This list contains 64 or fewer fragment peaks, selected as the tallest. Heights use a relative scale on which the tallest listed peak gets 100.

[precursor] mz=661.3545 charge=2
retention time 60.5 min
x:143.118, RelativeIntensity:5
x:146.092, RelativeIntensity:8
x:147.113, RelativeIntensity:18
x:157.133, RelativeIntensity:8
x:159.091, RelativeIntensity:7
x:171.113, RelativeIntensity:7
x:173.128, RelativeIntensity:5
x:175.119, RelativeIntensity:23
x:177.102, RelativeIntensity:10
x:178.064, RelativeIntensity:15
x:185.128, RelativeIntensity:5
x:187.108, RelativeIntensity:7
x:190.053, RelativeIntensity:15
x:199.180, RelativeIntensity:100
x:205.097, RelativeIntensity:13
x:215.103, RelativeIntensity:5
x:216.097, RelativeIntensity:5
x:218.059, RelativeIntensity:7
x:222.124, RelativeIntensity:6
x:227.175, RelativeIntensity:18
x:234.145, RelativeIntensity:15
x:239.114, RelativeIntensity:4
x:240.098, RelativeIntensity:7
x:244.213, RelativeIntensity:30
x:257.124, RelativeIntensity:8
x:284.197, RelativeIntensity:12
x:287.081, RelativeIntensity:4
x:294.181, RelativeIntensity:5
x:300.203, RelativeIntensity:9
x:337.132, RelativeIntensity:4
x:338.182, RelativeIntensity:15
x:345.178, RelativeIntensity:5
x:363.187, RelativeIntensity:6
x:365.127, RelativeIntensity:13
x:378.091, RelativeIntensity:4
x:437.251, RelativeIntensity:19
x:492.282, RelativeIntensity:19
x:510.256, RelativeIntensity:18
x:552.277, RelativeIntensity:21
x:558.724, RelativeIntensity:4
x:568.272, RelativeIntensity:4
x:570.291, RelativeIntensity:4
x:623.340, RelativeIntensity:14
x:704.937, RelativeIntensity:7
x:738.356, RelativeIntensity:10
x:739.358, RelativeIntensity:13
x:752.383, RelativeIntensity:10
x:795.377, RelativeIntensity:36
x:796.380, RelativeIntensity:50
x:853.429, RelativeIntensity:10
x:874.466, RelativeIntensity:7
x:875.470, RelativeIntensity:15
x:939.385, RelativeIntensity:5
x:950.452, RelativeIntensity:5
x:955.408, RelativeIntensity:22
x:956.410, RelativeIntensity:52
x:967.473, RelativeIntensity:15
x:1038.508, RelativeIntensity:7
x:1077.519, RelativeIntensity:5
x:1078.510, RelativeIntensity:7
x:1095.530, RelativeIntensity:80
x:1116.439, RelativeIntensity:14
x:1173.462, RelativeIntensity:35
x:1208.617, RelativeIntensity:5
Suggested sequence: LIGANTELFESK
Est. probability: 99%
Modifications: none | Chemical formula: C59H96N14O20 | Monoisotopic mass: 1320.6925 Da | Precursor mass error: +1.4 ppm | Explained intensity: 37% | Protein: Glucosamine-6-phosphate isomerase, putative (EHI_174640, C4LZK9) | Protein positions: 443-454 | Organism: Entamoeba histolytica | Neutral mass: 1320.694 Da | Stretches of unproven order: none
What each peak is: 147.113 y1, 199.180 a2, 227.175 b2, 234.145 y2, 284.197 b3, 345.178 y3-H2O, 363.187 y3, 510.256 y4, 623.340 y5, 752.383 y6, 853.429 y7, 950.452 y8-NH3, 967.473 y8, 1038.508 y9, 1077.519 y10-H2O, 1078.510 y10-NH3, 1095.530 y10, 1208.617 y11
Probable second peptide in the scan: FGC[Carbamidomethyl]C[Carbamidomethyl]GWDVYR [z=2] - 175.119 y1, 205.097 b2, 338.182 y2, 365.127 b3, 437.251 y3, 552.277 y4, 738.356 y5, 795.377 y6, 955.408 y7

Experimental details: Derived from Entamoeba histolytica HM-1:IMSS. Sample details: strain: HM-1:IMSS; material: trophozoites; genotype: empty vector (pEhEx-HA mock); treatment: DSP crosslinking; medium: BIS medium; extract: anti-HA co-immunoprecipitation eluate. The peptides come from proteins digested with trypsin. Instrument of acquisition: Orbitrap Fusion Lumos.